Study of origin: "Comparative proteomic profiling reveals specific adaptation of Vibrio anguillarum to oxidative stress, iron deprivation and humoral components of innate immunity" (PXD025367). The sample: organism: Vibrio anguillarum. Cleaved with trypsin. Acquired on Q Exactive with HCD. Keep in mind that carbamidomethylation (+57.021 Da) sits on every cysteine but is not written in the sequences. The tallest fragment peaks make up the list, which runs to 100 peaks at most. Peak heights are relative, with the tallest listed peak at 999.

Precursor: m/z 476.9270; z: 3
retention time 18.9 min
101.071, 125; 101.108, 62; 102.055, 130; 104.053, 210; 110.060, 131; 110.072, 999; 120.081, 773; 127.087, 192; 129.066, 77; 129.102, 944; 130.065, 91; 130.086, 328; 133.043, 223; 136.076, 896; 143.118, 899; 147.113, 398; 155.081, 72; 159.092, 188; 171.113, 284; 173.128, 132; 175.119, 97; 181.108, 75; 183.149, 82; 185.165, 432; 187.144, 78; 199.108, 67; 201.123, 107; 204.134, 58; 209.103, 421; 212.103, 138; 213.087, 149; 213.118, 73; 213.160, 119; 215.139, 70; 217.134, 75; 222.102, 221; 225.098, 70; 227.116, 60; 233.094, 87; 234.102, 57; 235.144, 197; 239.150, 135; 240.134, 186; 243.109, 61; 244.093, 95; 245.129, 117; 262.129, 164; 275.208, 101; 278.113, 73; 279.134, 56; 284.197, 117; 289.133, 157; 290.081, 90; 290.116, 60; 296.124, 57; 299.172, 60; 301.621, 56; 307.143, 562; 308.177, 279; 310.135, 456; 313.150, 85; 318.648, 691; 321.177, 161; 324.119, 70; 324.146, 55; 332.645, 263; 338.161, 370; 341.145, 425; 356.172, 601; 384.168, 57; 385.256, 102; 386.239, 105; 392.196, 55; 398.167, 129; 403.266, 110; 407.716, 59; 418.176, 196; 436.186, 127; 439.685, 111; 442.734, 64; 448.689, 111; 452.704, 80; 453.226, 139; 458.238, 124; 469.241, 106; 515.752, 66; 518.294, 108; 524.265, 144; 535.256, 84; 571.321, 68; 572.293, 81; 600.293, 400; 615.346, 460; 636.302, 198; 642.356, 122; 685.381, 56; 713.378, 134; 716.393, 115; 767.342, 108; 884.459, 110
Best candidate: HAFPFLTPDQKK (99%)
PTMs: none
Elemental formula: C68H101N17O17
Theoretical neutral mass: 1427.7561 Da
Error: +2.1 ppm
Explained intensity: 41%
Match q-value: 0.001
Specificity: one end was not made by the enzyme
Order not fixed by the main ion series: H1-A2
Identified fragments:
ion	m/z
imm(Q)	101.07
imm(K)	101.11
imm(H)	110.07
imm(F)	120.08
y(1)-H2O	129.10
y(1)-NH3	130.09
y(1)	147.11
a(2)	181.11
b(2)	209.10
b(4)^2	227.12
y(2)	275.21
y(5)-H2O^2	299.17
y(5)^2	308.18
b(3)-H2O	338.16
int(PDQ)	341.15
b(3)	356.17
y(3)-H2O	385.26
y(3)-NH3	386.24
int(FPF)	392.20
y(3)	403.27
b(7)^2	407.72
b(4)	453.23
int(PDQK)	469.24
y(4)	518.29
b(5)	600.29
y(5)	615.35
a(6)	685.38
b(6)	713.38
y(6)	716.39